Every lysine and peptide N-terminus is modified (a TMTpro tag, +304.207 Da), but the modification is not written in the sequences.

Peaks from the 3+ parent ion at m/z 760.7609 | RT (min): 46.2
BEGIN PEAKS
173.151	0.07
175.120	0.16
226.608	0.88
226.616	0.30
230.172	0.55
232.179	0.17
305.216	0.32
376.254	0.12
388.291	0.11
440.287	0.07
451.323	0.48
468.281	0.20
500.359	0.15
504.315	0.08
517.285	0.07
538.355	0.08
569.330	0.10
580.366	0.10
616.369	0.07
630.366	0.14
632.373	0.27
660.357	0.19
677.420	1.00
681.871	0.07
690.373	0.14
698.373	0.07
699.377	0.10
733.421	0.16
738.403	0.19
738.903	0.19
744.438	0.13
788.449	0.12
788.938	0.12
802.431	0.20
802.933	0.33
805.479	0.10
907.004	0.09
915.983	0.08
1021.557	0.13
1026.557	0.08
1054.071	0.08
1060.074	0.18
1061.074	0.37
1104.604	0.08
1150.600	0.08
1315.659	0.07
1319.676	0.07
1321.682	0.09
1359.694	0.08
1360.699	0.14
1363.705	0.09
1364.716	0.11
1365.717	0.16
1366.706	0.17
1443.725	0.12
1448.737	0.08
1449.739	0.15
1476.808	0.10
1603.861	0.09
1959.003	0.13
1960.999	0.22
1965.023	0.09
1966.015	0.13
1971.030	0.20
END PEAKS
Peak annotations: 677.420: y3; 451.323: y1; 802.933: b8++ M+1; 305.216: whole tag; 468.281: b1; 802.431: b8++; 738.903: b7++ M+1; 738.403: b7++; 630.366: b5++; 1021.557: y6; 788.449: y4-NH3; 805.479: y4; 580.366: y2; 569.330: b2; 1603.861: b8; 907.004: y10++; 1150.600: y7; 698.373: b3; 440.287: a1
Best match: YTEKESEQPEK (0.99)
Modified residues: only the fixed ones
Chemical formula: C82[13C]21H165N17[15N]6O33
Theoretical neutral mass: 2279.2467 Da
Precursor error: +6.2 ppm
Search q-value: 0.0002
Neutral mass: 2279.261 Da

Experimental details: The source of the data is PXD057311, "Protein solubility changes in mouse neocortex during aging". Sample organism: Mus musculus. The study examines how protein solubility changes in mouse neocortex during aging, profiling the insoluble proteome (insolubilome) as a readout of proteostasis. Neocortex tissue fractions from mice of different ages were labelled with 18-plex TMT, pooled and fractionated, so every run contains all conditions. Experimental condition: run type: fraction series; material: neocortex; fraction: basic pH fraction 64. The peptides result from digestion with trypsin. Which instrument and fragmentation? Orbitrap Exploris 480 and HCD.